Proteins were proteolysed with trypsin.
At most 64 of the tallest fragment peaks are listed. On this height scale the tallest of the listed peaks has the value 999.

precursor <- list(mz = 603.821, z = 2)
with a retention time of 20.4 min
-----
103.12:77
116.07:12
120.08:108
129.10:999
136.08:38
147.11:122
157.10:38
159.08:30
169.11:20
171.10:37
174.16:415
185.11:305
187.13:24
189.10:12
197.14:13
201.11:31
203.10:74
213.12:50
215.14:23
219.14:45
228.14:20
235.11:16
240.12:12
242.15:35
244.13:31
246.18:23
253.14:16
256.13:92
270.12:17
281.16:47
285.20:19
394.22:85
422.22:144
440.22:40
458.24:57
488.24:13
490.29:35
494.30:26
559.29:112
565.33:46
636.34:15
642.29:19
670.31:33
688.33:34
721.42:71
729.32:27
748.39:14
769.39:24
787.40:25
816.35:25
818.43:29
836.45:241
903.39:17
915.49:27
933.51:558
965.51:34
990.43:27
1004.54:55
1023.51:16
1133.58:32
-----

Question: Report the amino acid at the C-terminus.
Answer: Lysine, written K.

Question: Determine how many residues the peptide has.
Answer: Peptide length = 12 residues.

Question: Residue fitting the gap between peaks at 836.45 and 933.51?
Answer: Difference 97.06, in line with proline (P) (residue mass 97.05).

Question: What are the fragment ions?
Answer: y1-H2O (129.10), y9 (933.51), y8 (836.45), imm F (120.08), b3-H2O (256.13), b2 (203.10), y7 (721.42), y10 (1004.54), y5 (565.33), y9-H2O (915.49), y4 (494.30), y2 (246.18)

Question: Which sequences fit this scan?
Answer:
- TTAPN(deam)GVAFTVK (99%)

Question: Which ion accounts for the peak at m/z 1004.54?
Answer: That's y10 at m/z 1004.54, in other words the last 10 residues (APNGVAFTVK), charge 1+.

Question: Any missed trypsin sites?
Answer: No, none.

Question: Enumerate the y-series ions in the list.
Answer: y2, y4, y5, y7, y8, y9 and y10.